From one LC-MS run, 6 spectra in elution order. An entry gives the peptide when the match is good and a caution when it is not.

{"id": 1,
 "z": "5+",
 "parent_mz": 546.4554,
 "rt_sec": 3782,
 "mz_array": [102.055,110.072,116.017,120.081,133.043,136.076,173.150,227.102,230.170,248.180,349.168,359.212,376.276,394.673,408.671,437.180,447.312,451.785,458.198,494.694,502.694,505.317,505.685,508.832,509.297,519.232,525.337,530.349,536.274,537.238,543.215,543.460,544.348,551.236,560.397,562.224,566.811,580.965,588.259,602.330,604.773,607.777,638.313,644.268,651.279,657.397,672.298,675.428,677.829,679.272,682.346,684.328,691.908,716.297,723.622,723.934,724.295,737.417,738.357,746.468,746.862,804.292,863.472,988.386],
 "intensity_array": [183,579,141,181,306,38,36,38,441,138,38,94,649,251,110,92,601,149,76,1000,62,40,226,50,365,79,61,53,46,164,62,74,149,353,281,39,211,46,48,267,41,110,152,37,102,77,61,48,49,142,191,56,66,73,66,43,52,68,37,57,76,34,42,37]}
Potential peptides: unassigned

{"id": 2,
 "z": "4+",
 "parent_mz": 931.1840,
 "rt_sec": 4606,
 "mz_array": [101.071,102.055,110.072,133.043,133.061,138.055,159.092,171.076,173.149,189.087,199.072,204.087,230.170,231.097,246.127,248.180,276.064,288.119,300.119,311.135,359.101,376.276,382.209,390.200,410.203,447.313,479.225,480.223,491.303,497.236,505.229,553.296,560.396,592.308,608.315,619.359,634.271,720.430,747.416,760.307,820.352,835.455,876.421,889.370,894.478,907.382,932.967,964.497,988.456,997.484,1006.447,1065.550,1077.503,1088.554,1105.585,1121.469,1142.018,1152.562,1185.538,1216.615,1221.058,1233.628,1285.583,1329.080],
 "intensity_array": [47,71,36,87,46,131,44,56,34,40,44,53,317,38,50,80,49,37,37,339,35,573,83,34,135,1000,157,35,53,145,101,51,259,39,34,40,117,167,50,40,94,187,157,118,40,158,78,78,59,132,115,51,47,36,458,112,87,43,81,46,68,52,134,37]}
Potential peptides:
  (tmt)-C(cam)DEWSVN(deam)SEGK(tmt)IEC(cam)ESAESTEDC(cam)IAK(tmt) [firm, 98%]
Peak identities:
102.055 → immonium E
133.043 → immonium C(cam)
159.092 → immonium W
171.076 → int. ST-H2O
189.087 → int. ST
230.170 → intact tag
231.097 → int. TE
276.064 → int. DC(cam)
288.119 → int. ESA
376.276 → y1
390.200 → b1
447.313 → y2
505.229 → b2
560.396 → y3
634.271 → b3
720.430 → y4
820.352 → b4
835.455 → y5
876.421 → b11(2+)
889.370 → b5-H2O
907.382 → b5
932.967 → b12(2+)
964.497 → y6
997.484 → b13(2+)
1006.447 → b6
1065.550 → y7
1077.503 → b14(2+)
1121.469 → b7
1142.018 → b15(2+)
1185.538 → b16(2+)
1221.058 → b17(2+)
1285.583 → b18(2+)
1329.080 → b19(2+)

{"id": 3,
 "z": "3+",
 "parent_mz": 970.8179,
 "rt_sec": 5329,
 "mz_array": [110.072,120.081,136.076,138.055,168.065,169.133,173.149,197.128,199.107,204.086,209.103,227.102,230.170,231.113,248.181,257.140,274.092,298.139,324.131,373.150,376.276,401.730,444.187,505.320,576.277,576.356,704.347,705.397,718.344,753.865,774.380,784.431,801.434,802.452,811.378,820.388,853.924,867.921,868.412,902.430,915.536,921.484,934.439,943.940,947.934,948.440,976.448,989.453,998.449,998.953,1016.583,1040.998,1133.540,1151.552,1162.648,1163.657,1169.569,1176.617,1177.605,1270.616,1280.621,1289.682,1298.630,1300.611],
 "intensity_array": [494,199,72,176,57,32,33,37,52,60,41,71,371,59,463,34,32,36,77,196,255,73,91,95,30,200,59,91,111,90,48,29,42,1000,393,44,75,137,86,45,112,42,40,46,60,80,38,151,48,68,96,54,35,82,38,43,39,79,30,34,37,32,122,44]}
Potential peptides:
  (tmt)-EFNAETFT(-h2o)FHADLC(cam)TLPEAEK(tmt) [tentative, 40%]
  (tmt)-EFNAET(-h2o)FTFHADLC(cam)TLPEAEK(tmt) [speculative, 30%]
  (tmt)-E(-h2o)FNAETFTFHADLC(cam)TLPEAEK(tmt) [speculative, 5%]
  (tmt)-EFNAE(-h2o)TFTFHADLC(cam)TLPEAEK(tmt) [speculative, 5%]
Too few site-determining ions to place the modification firmly.
Peak identities, assuming the first:
110.072 → immonium H
120.081 → immonium F
199.107 → int. PE-CO
209.103 → int. HA
227.102 → int. PE
230.170 → intact tag
231.113 → int. FT(-h2o)
298.139 → int. PEA
324.131 → int. HAD
376.276 → y1
401.730 → y5(2+)
505.320 → y2
576.356 → y3
705.397 → y4
718.344 → b10(2+)
753.865 → b11(2+)
784.431 → y5-H2O
802.452 → y5
811.378 → b12(2+)
867.921 → b13(2+)
915.536 → y6
947.934 → b14(2+)
948.440 → b14(2+) 13C
989.453 → b15-H2O(2+)
998.449 → b15(2+)
998.953 → b15(2+) 13C
1016.583 → y7
1133.540 → b8-H2O
1151.552 → b8
1176.617 → y8
1280.621 → b9-H2O
1289.682 → y9
1298.630 → b9

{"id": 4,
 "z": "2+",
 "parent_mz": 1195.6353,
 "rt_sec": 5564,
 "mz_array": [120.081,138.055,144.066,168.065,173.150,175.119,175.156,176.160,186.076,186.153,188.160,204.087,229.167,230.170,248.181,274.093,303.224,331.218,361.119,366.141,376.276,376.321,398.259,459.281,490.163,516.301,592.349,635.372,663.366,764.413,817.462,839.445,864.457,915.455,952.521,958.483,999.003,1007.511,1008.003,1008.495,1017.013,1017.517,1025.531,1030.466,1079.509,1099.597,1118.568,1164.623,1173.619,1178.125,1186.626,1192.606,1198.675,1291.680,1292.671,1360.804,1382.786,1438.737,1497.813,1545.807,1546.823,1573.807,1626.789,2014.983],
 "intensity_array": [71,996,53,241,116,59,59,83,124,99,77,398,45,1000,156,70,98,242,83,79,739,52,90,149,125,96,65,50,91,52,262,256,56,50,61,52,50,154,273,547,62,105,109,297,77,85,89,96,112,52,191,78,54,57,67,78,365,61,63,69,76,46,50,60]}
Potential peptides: no confident match

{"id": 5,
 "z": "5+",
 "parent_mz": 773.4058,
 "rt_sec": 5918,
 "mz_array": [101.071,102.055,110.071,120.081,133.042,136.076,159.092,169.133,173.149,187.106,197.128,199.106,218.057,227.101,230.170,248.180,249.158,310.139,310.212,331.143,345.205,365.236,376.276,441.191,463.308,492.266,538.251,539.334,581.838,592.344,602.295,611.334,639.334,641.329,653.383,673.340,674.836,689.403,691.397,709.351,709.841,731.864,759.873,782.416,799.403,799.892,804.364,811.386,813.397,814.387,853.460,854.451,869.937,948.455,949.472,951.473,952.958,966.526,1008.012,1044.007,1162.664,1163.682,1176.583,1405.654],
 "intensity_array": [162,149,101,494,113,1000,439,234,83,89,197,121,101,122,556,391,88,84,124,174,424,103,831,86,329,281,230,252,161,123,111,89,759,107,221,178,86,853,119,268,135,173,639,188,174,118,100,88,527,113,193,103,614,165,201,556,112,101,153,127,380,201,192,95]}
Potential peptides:
  (tmt)-GEADAMSLDGGYLYIAGK(tmt)C(cam)GLVPVLAENYK(tmt) selected as M+1 [good, 90%]
Peak identities:
102.055 → immonium E
133.042 → immonium C(cam)
136.076 → immonium Y
230.170 → intact tag
310.212 → int. LVP
331.143 → int. C(cam)GL
376.276 → y1
539.334 → y2
581.838 → y8(2+)
602.295 → b4
653.383 → y3
673.340 → b5
782.416 → y4
804.364 → b6
853.460 → y5
1162.664 → y8

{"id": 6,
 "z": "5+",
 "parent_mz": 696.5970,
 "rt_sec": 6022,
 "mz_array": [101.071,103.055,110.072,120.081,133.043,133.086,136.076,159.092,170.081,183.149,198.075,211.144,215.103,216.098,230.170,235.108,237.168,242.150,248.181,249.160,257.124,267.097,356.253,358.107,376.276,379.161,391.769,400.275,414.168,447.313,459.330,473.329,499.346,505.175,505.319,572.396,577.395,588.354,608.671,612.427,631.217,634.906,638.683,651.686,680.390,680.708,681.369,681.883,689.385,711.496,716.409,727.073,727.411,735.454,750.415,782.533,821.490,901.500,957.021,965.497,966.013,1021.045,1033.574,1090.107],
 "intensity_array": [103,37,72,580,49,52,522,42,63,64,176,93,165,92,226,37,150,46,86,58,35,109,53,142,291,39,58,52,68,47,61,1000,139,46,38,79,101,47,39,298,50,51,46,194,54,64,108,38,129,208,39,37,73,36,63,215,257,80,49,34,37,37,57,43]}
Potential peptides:
  (tmt)-GLVLVAFSQYLQQC(cam)PFEDHVK(tmt)LAK(tmt) selected as M+1 [good, 95%]
Peak identities:
101.071 → immonium Q
110.072 → immonium H
120.081 → immonium F
133.043 → immonium C(cam)
136.076 → immonium Y
216.098 → int. SQ
230.170 → intact tag
235.108 → int. FS
242.150 → int. LQ
257.124 → int. QQ
376.276 → y1
379.161 → int. SQY
400.275 → b2
447.313 → y2
459.330 → y4(2+)
499.346 → b3
577.395 → y6(2+)
612.427 → b4
634.906 → y7(2+)
711.496 → b5
782.533 → b6
821.490 → y10(2+)
901.500 → y11(2+)
957.021 → y12-NH3(2+)
1021.045 → y13-NH3(2+)

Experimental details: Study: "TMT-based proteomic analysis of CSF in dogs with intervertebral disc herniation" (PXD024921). The analysed material came from Canis lupus familiaris. Conditions of this sample: material: cerebrospinal fluid; multiplexed groups: intervertebral disc herniation and healthy control, with pooled internal standard. Proteins were subjected to digestion with trypsin. The instrument used was Q Exactive Plus.